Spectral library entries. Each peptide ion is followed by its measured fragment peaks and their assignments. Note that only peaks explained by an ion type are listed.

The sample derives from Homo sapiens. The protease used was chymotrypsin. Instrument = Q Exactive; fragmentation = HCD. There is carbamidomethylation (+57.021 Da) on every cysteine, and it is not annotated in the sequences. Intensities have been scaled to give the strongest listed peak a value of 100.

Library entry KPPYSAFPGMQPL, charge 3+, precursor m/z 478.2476
120.08 = 100 <imm(F)>,
132.10 = 16 <y(1)>,
136.08 = 6 <imm(Y)>,
226.15 = 4 <b(2)>,
229.15 = 38 <y(2)>,
286.12 = 9 <internal-PGM>,
414.18 = 32 <internal-PGMQ>,
516.24 = 9 <internal-PPYSA>,
642.33 = 10 <y(6)>,
644.34 = 30 <b(6)>,
663.31 = 5 <internal-PPYSAF>,
791.41 = 11 <b(7)>,
945.48 = 8 <b(9)>
Confidence: secure

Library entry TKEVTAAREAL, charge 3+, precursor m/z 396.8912
132.10 = 49 <y(1)>,
212.14 = 14 <b(2)-H2O>,
230.15 = 24 <b(2)>,
271.15 = 22 <b(5)-H2O 2+>,
341.19 = 18 <b(3)-H2O>,
359.19 = 22 <b(3)>,
458.26 = 23 <b(4)>,
488.28 = 21 <y(4)>,
541.30 = 20 <b(5)-H2O>,
559.32 = 100 <y(5)>
Confidence: secure

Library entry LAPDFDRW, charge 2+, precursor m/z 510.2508
120.08 = 40 <imm(F)>,
141.10 = 4 <internal-AP-CO>,
157.13 = 27 <a(2)>,
159.09 = 11 <imm(W)>,
169.10 = 2 <internal-AP>,
185.09 = 15 <internal-PD-CO>,
185.13 = 16 <b(2)>,
205.10 = 4 <y(1)>,
213.09 = 20 <internal-PD>,
284.12 = 2 <internal-APD>,
360.16 = 3 <internal-PDF>,
361.20 = 12 <y(2)>,
409.18 = 3 <y(6)-H2O 2+>,
418.19 = 100 <y(6) 2+>,
475.18 = 2 <internal-PDFD>,
476.23 = 7 <y(3)>,
623.29 = 51 <y(4)>,
631.28 = 3 <internal-PDFDR>,
738.32 = 69 <y(5)>,
818.35 = 2 <y(6)-NH3>,
835.37 = 50 <y(6)>,
906.41 = 4 <y(7)>
Confidence: secure

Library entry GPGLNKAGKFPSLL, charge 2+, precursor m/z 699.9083
120.08 = 25 <imm(F)>,
127.09 = 50 <a(2)>,
155.08 = 57 <b(2)>,
185.09 = 27 <internal-PS>,
200.14 = 17 <internal-KA>,
201.12 = 17 <internal-SL>,
212.10 = 54 <b(3)>,
243.15 = 14 <internal-NK>,
245.19 = 25 <y(2)>,
297.19 = 69 <a(4)>,
325.19 = 23 <b(4)>,
429.27 = 100 <y(4)>,
567.33 = 18 <b(6)>,
576.34 = 29 <y(5)>,
625.36 = 17 <b(13)-H2O 2+>,
634.36 = 53 <b(13) 2+>,
638.36 = 22 <b(7)>,
671.40 = 16 <y(13) 2+>,
691.40 = 30 <prec-NH3 2+>,
761.45 = 31 <y(7)>,
823.48 = 24 <b(9)>,
832.49 = 41 <y(8)>,
952.54 = 42 <b(10)-H2O>,
960.60 = 24 <y(9)>,
970.55 = 78 <b(10)>,
1074.63 = 37 <y(10)>
Confidence: secure

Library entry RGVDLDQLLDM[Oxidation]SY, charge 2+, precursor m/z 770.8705
136.08 = 19 <imm(Y)>,
182.08 = 24 <y(1)>,
201.12 = 9 <internal-DL-CO>,
229.12 = 8 <internal-DL>,
235.07 = 16 <internal-M[Oxidation]S>,
251.10 = 22 <y(2)-H2O>,
263.07 = 55 <internal-DM[Oxidation]>,
269.11 = 40 <y(2)>,
332.09 = 11 <internal-DM[Oxidation]S-H2O>,
342.20 = 13 <internal-LLD>,
350.10 = 19 <internal-DM[Oxidation]S>,
376.15 = 21 <internal-LDM[Oxidation]>,
392.70 = 7 <b(7) 2+>,
398.14 = 16 <y(3)-H2O>,
416.15 = 13 <y(3)>,
428.22 = 23 <b(4)>,
440.73 = 5 <b(8)-NH3 2+>,
449.24 = 17 <b(8) 2+>,
463.18 = 6 <internal-LDM[Oxidation]S>,
505.79 = 10 <b(9) 2+>,
513.17 = 11 <y(4)-H2O>,
531.18 = 14 <y(4)>,
563.30 = 7 <b(10) 2+>,
656.34 = 42 <b(6)>,
784.39 = 75 <b(7)>,
869.48 = 31 <a(8)>,
897.48 = 84 <b(8)>,
982.56 = 27 <a(9)>,
1010.56 = 100 <b(9)>,
1125.59 = 78 <b(10)>,
1208.63 = 11 <b(11)-CH4SO>,
1272.62 = 20 <b(11)>
Confidence: secure

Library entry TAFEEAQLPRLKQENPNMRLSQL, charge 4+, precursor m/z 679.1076
120.08 = 76 <imm(F)>,
132.10 = 6 <y(1)>,
145.10 = 100 <a(2)>,
173.09 = 56 <b(2)>,
191.12 = 8 <internal-AF-CO>,
200.10 = 6 <internal-AQ>,
219.11 = 4 <internal-AF>,
242.15 = 4 <y(2)-H2O>,
249.12 = 31 <internal-FE-CO>,
259.09 = 4 <internal-EE>,
277.12 = 33 <internal-FE>,
302.15 = 5 <b(3)-H2O>,
311.14 = 5 <internal-EAQ-H2O>,
320.16 = 6 <b(3)>,
329.15 = 6 <internal-EAQ>,
406.16 = 11 <internal-FEE>,
477.20 = 6 <internal-AFEE>,
479.76 = 12 <y(8) 2+>,
689.05 = 4 <y(17) 3+>,
712.73 = 11 <y(18) 3+>,
747.42 = 4 <y(6)>,
755.74 = 24 <y(19) 3+>,
798.76 = 30 <y(20) 3+>,
847.78 = 39 <y(21) 3+>,
861.46 = 4 <y(7)>,
871.46 = 4 <y(22) 3+>,
903.99 = 11 <y(15)-NH3 2+>,
912.50 = 34 <y(15) 2+>,
958.51 = 35 <y(8)>,
969.04 = 15 <y(16) 2+>,
1024.55 = 5 <y(17)-NH3 2+>,
1033.07 = 15 <y(17) 2+>,
1060.08 = 5 <y(18)-NH3 2+>,
1068.59 = 15 <y(18) 2+>,
1072.55 = 8 <y(9)>,
1124.60 = 8 <y(19)-NH3 2+>,
1133.11 = 19 <y(19) 2+>,
1197.63 = 4 <y(20) 2+>,
1201.60 = 5 <y(10)>
Confidence: secure